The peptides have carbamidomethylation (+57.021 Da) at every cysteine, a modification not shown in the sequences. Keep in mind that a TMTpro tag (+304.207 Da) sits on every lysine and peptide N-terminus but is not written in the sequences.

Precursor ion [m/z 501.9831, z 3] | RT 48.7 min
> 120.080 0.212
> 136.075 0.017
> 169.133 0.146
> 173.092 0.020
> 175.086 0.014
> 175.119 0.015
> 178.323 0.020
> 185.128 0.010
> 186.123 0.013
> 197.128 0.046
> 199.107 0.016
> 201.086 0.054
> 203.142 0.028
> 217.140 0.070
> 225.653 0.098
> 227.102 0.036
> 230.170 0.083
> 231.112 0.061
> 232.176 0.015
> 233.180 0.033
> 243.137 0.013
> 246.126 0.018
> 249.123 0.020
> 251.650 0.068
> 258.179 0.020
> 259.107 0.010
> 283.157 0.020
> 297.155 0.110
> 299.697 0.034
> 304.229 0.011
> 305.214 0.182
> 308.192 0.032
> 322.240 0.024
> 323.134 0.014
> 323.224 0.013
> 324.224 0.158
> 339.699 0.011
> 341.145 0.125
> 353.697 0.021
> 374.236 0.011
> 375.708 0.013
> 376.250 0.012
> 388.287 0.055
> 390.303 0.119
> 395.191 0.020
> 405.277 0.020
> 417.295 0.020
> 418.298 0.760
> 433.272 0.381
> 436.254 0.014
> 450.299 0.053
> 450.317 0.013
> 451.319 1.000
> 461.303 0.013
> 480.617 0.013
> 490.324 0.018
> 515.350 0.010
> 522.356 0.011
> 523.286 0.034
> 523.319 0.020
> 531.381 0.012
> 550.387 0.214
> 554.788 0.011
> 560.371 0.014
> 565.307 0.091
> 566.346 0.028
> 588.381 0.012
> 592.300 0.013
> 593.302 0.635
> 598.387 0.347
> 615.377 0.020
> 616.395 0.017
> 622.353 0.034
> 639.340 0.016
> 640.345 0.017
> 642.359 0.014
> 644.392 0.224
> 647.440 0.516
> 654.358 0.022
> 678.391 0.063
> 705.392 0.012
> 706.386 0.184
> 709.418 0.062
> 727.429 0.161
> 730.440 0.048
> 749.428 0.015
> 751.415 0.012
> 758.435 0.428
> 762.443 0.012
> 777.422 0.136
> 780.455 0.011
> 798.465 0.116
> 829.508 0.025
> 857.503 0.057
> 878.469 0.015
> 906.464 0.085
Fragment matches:
ion	m/z
y1	451.319
y2	550.387
y3	647.440
y3²⁺	324.224
b1	418.298
b2	515.350
b3	644.392
b4	758.435
b5	857.503
a1	390.303
a3	616.395
a4	730.440
a5	829.508
internal VP-CO	169.133
internal VP	197.128
internal PE-CO	199.107
internal PE	227.102
internal PEN-H2O	323.134
internal PEN	341.145
cleaved tag	305.214
Candidates, best first:
* IPENVPVK | secure, 99%
PTMs: only the fixed ones; Elemental formula: C57[13C]14H120N12[15N]4O18; Theoretical neutral mass: 1502.9318 Da; Error: -2.8 ppm; Cleavages seen: 7 of 7; Protein: Charged multivesicular body protein 6 (CHMP6, Q96FZ7); Taxon: Homo sapiens; Precursor neutral mass: 1502.927 Da; Residues the ladder does not order: none

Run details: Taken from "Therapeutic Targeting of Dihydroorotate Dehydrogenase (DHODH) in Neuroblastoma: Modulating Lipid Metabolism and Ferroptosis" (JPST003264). The sample was prepared from Homo sapiens. Recorded for this sample: strain: SK-N-BE(2)C; material: cells; medium: DMEM with 10% fetal bovine serum; mixed conditions: Regorafenib vs DMSO vehicle, DHODH shRNA knockdown vs LacZ control; fraction: fraction 7. The protease used was trypsin. Which instrument and fragmentation? Orbitrap Fusion Lumos and HCD.